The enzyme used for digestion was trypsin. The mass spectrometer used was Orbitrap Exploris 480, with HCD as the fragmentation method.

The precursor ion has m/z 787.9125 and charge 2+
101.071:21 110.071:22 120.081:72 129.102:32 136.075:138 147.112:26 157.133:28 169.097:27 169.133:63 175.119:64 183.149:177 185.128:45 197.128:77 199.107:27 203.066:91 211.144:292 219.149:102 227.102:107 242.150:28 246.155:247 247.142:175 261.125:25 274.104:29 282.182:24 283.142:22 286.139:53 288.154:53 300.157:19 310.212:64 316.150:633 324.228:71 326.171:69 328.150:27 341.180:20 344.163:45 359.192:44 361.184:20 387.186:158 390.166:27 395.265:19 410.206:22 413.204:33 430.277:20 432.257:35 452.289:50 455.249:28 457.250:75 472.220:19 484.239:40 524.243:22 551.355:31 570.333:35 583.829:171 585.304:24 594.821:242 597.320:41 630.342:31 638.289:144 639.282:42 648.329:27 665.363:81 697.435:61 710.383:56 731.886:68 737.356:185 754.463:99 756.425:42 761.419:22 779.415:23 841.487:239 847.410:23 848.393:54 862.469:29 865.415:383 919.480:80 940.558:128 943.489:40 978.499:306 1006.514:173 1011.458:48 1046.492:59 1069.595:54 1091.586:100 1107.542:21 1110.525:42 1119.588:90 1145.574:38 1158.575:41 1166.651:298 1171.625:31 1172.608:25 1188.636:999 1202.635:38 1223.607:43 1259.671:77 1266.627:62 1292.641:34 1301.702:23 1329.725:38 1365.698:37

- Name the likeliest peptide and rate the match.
  SDLAPLIQVNYDAR
Probability correct: 99%

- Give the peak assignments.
  175.119: y1, 246.155: y2, 361.184: y3, 524.243: y4, 638.289: y5, 737.356: y6, 865.415: y7, 978.499: y8, 1091.586: y9, 1188.636: y10, 594.821: y10 2+, 1259.671: y11, 630.342: y11 2+, 203.066: b2, 316.150: b3, 387.186: b4, 484.239: b5, 597.320: b6, 847.410: y7-H2O, 848.393: y7-NH3, 288.154: a3, 359.192: a4, 157.133: internal LA-CO, 169.097: internal AP, 183.149: internal PL-CO, 185.128: internal LA, 211.144: internal PL, 242.150: internal IQ, 282.182: internal LAP, 300.157: internal DLA, 324.228: internal PLI, 395.265: internal LAPL, 452.289: internal PLIQ, 551.355: internal PLIQV, 101.071: Q immonium, 136.075: Y immonium

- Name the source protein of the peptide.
  CENP-V/GFA domain-containing protein (RL1540, Q1MJ25, Rhizobium johnstonii), residues 100 to 113.

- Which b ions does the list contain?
  b2, b3, b4, b5 and b6.

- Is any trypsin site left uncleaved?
  None were missed.